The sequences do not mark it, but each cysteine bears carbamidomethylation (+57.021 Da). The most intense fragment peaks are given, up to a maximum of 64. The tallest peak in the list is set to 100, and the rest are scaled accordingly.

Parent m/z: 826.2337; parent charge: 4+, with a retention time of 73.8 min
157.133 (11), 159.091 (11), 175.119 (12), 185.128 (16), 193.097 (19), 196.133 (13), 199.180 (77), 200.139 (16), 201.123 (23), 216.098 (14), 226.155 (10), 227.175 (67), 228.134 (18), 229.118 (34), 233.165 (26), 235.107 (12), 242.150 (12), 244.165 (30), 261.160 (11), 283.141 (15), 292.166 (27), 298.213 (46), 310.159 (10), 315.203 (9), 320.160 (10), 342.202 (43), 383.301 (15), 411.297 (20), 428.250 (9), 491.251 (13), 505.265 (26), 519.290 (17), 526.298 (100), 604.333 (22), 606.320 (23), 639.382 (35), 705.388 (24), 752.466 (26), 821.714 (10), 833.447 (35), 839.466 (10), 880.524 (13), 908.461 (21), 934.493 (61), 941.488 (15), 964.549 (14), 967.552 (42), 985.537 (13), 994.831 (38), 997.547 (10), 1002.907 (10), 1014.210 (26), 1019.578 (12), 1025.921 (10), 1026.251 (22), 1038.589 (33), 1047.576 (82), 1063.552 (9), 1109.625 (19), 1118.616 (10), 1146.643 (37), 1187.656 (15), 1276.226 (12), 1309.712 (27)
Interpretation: LLAILSLNIVKSVDKETLNQAASQLLPNAPK
Estimated confidence: highly likely, 90%
Modified residues: none
Chemical formula: C148H257N39O45
Theoretical neutral mass: 3300.9021 Da
Error: +1.1 ppm
Share of listed intensity explained: 40%
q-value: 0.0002
Precursor neutral mass: 3300.906 Da
Ions assigned: 199.180 a2; 226.155 y2-H2O; 227.175 b2; 244.165 y2; 283.141 int PNA; 298.213 b3; 315.203 y3; 383.301 a4; 411.297 b4; 428.250 int LSLN; 526.298 y5; 639.382 y6; 752.466 y7; 880.524 y8; 964.549 y27+++; 967.552 y9; 1025.921 y29+++; 1026.251 y29+++ isotope; 1038.589 y10; 1109.625 y11
Looks chimeric with: DLIYVLTQVSSAVSR, 2+, precursor 825.96. Ions: 175.119 y1; 229.118 b2; 342.202 b3; 505.265 b4; 519.290 y5; 604.333 b5; 606.320 y6; 705.388 y7; 833.447 y8; 934.493 y9; 1047.576 y10; 1146.643 y11; 1309.712 y12

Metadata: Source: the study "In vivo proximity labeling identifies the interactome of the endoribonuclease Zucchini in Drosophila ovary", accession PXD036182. Organism of origin: Drosophila melanogaster. Recorded for this sample: material: ovary; genotype: transgenic Zucchini-TurboID; treatment: bait: Zucchini-TurboID; extract: streptavidin-enriched biotinylated peptides. The peptides result from digestion with trypsin. Recorded with HCD fragmentation (instrument: Orbitrap Eclipse).